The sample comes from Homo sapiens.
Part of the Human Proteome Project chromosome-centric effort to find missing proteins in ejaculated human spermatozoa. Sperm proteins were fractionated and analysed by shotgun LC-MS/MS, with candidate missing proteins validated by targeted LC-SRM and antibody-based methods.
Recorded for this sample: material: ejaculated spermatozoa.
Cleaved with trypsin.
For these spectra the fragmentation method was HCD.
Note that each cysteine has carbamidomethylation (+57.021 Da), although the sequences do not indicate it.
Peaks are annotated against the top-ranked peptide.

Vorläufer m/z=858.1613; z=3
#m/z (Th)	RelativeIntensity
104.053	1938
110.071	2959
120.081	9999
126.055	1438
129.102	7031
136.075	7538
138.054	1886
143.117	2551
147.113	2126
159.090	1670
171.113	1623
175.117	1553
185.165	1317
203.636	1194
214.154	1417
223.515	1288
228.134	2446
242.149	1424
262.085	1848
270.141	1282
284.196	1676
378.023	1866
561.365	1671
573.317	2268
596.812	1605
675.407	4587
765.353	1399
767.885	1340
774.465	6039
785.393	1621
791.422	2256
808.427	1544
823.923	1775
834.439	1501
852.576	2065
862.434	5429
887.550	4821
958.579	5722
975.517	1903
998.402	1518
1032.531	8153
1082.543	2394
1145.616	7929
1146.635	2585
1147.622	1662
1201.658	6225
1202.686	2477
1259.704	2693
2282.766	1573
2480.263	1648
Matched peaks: y1-H2O = 129.102 | imm(Y) = 136.075 | int GL-CO = 143.117 | y1 = 147.113 | int GL = 171.113 | int LN = 228.134 | int LGL = 284.196 | y5 = 561.365 | b11++ = 573.317 | y6 = 675.407 | y7 = 774.465 | b16-H2O++ = 834.439 | b8 = 862.434 | y8 = 887.550 | y9 = 958.579 | b9 = 975.517 | b10 = 1032.531 | b11 = 1145.616 | y11 = 1201.658
Putative peptide: LREVGYSGLGLLLNEALVNTSLIK
Probability correct: 90%
Modifications: none; Molecular formula: C116H198N30O35; Bonds covered: 11 of 23; Organism: Homo sapiens; Stretches of unproven order: L1-G8, N14-E15, T20-I23